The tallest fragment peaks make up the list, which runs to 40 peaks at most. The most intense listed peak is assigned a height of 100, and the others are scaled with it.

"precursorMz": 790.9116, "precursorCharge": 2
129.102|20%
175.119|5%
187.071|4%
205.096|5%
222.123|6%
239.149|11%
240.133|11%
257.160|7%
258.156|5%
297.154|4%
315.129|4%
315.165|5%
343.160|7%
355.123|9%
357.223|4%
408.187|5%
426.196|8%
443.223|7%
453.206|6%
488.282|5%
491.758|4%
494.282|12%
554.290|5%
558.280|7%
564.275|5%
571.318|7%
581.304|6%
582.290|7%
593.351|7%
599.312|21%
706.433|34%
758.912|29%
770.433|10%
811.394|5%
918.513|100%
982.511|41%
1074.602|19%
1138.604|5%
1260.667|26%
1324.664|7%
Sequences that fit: {"KQGEGVPDLVHVM(+15.99)R": "strong"}
Monoisotopic mass: 1579.8141 Da; Mass error: -3.4 ppm; Protein's organism: Homo sapiens; Measured neutral mass: 1579.809 Da
Peak annotations: 175.119 -> y1 | 239.149 -> b2-H2O | 240.133 -> b2-NH3 | 257.160 -> b2 | 258.156 -> y2-CH4SO | 297.154 -> b3-NH3 | 315.129 -> int. QGE | 343.160 -> int. GEGV | 357.223 -> y3-CH4SO | 426.196 -> b4-NH3 | 443.223 -> b4 | 491.758 -> y8^2+ | 494.282 -> y4-CH4SO | 558.280 -> y4 | 571.318 -> a6 | 581.304 -> b6-H2O | 582.290 -> b6-NH3 | 593.351 -> y5-CH4SO | 599.312 -> b6 | 706.433 -> y6-CH4SO | 758.912 -> prec-CH4SO^2+ | 770.433 -> y6 | 811.394 -> b8 | 918.513 -> y8-CH4SO | 982.511 -> y8 | 1074.602 -> y10-CH4SO | 1138.604 -> y10 | 1260.667 -> y12-CH4SO | 1324.664 -> y12

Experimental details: Sample organism: Homo sapiens. Proteins were subjected to digestion with trypsin. Fragmentation mode: HCD.